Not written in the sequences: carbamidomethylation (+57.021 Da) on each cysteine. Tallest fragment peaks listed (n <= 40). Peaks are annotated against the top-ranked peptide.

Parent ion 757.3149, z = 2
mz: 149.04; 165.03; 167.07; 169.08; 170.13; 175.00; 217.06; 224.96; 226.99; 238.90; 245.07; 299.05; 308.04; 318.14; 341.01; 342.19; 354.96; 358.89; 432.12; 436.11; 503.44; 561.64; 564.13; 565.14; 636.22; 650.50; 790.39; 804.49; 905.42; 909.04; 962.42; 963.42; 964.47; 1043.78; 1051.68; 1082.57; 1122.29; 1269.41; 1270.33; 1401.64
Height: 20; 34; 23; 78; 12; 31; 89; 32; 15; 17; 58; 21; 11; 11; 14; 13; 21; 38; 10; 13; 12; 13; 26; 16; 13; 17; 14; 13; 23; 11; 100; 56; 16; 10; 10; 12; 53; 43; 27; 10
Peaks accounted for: 175.00 y1; 436.11 y3; 564.13 y4; 905.42 y7; 962.42 y8; 1122.29 y9; 561.64 y9(2+); 1269.41 y10; 245.07 b2; 318.14 y2-17; 226.99 b2-18; 217.06 a2; 963.42 y8 M+1; 1270.33 y10 M+1
Top candidate: IMFCGPEDQTCR (0.99)
PTMs: only the fixed ones | Precursor mass error: -0.5 ppm | Bond coverage: 7 of 11 | From protein: Integrin alpha-4 isoform X1 (itga4, A0AC58GHP5) | Protein positions: 875-886 | Residues the ladder does not order: I1-M2, P6-D8, T10-C11

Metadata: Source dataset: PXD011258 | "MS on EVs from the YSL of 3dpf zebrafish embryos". Sample: Danio rerio. The proteins underwent trypsin digestion. The instrument in this experiment was LTQ Orbitrap; ions were fragmented by HCD. MS2 resolution: low (0.5 m/z tolerance).